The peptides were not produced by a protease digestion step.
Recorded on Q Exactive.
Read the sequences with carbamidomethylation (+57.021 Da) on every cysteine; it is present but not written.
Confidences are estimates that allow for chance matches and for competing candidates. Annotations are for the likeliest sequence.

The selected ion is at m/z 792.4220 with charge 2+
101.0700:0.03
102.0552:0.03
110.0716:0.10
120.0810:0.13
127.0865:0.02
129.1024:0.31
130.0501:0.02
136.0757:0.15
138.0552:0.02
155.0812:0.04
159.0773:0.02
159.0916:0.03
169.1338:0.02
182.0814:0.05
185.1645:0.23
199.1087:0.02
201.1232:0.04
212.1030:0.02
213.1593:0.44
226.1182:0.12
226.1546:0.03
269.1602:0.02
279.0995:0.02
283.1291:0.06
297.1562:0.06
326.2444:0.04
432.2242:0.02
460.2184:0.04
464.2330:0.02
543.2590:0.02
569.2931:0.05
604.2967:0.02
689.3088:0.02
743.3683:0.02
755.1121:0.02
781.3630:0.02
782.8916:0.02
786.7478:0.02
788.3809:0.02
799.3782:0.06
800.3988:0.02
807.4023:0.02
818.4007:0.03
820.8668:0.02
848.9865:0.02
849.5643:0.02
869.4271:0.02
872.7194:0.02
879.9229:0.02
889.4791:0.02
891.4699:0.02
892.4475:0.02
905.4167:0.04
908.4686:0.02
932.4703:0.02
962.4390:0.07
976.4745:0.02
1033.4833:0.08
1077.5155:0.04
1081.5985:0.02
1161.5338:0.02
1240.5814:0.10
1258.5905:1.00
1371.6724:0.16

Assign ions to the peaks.
102.0552 → E immonium
127.0865 → internal-PG-CO
136.0757 → Y immonium
155.0812 → internal-PG
159.0773 → internal-SA
182.0814 → y1
185.1645 → a2
213.1593 → b2
226.1182 → internal-PGA
283.1291 → y2
297.1562 → internal-PGAA
326.2444 → b3
460.2184 → internal-PGAAY
569.2931 → y5
781.3630 → y7-H2O
799.3782 → y7
962.4390 → y8
1033.4833 → y9
1161.5338 → y11
1240.5814 → y12-H2O
1258.5905 → y12
1371.6724 → y13

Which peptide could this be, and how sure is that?
VILPGAAYTEKSATY (prob. 0.99)

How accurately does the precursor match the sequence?
We calculate m/z 792.4194, so the error is +3.3 ppm.